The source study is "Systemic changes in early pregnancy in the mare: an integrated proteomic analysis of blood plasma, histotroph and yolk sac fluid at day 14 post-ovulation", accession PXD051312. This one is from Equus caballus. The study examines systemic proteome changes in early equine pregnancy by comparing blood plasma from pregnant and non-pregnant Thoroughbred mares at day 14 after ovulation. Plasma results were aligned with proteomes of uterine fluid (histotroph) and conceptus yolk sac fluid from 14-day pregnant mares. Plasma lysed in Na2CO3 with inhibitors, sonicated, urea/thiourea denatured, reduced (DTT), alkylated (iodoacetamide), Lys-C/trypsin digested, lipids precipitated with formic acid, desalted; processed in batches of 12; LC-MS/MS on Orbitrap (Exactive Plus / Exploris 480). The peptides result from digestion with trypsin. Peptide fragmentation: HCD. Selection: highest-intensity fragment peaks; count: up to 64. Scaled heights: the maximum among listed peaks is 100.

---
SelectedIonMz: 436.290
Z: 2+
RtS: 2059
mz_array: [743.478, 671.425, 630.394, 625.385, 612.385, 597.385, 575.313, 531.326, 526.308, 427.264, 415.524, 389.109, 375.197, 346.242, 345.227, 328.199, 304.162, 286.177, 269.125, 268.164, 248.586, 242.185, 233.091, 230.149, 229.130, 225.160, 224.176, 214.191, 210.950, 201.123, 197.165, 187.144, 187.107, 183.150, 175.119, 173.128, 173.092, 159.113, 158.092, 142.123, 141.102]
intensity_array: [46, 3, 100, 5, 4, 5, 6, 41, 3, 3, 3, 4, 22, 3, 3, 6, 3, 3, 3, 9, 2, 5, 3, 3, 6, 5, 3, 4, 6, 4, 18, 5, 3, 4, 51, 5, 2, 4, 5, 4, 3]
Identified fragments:
- 630.39: y6
- 175.12: y1
- 743.48: y7
- 531.33: y5
- 268.16: internal VSV-H2O
- 328.20: y3-NH3
- 229.13: y2-NH3
- 158.09: y1-NH3
- 225.16: b2-NH3
- 242.19: b2
- 612.39: y6-H2O
- 159.11: internal VS-CO
- 214.19: a2
- 187.11: internal VS
- 224.18: b2-H2O
- 427.26: y4-NH3
- 345.23: y3
- 286.18: internal VSV
Rank 1: KIVSVVAR, probability 99%
PTMs: none
Elemental formula: C39H74N12O10
Monoisotopic mass: 870.5651 Da
Explained intensity: 72%
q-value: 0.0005
Source protein: Legumain (LGMN, F6QSX9)
Taxon: Equus caballus
Neutral mass: 870.565 Da
Order not shown by the fragments: S4-V5, V6-A7